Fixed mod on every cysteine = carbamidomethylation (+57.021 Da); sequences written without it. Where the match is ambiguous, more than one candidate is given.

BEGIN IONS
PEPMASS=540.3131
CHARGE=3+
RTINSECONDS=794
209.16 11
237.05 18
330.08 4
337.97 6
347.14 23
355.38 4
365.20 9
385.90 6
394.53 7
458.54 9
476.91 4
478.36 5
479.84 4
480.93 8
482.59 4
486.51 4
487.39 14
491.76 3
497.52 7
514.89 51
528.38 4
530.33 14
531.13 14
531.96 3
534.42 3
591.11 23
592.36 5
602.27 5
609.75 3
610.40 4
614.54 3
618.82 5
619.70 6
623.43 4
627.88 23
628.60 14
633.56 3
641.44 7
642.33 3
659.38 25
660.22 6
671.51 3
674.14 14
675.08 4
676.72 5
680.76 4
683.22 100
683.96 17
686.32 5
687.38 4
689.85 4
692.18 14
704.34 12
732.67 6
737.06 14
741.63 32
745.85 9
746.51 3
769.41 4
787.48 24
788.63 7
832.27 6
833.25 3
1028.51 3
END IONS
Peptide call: HVQPELKKEGVNLK
Confidence: 99%
Molecular formula: C72H123N21O21
Precursor mass error: -1.7 ppm
Bonds covered: 10 of 13
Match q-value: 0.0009
Protein: Lipoprotein (lp_2350, F9UQQ2)
Residues whose order the peaks leave open: P4-E5, G10-V11, N12-L13
Assigned peaks:
ion	m/z
a2	209.16
b2	237.05
b3-18	347.14
b3	365.20
y8^2	458.54
b8^2	480.93
y9^2	514.89
y5	530.33
b11^2	623.43
y11^2	627.88
y6-18	641.44
y6	659.38
y6+i	660.22
b6-18	686.32
y12^2	692.18
b6	704.34
b13^2	737.06
y13^2	741.63
y7	787.48
y7+i	788.63

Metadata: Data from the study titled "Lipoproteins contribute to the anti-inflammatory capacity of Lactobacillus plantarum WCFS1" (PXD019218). Species sampled: Lactiplantibacillus plantarum WCFS1. Lactobacillus plantarum WCFS1 wild type and its lgt (prolipoprotein diacylglyceryl transferase) deletion mutant were compared by proteomics of culture supernatant proteins. The aim was to see how loss of lipoprotein acylation changes the secreted proteins, including release of lipoproteins. Experimental condition: strain: WCFS1; material: culture supernatant proteins; medium: chemically defined medium; extract: TCA precipitation, SDS-PAGE gel slices; genotype: lgt deletion mutant; fraction: gel slice 5. Digestion: trypsin. Fragmentation by CID; spectra measured on LTQ Orbitrap. Expect fragment mass errors of up to 0.5 m/z.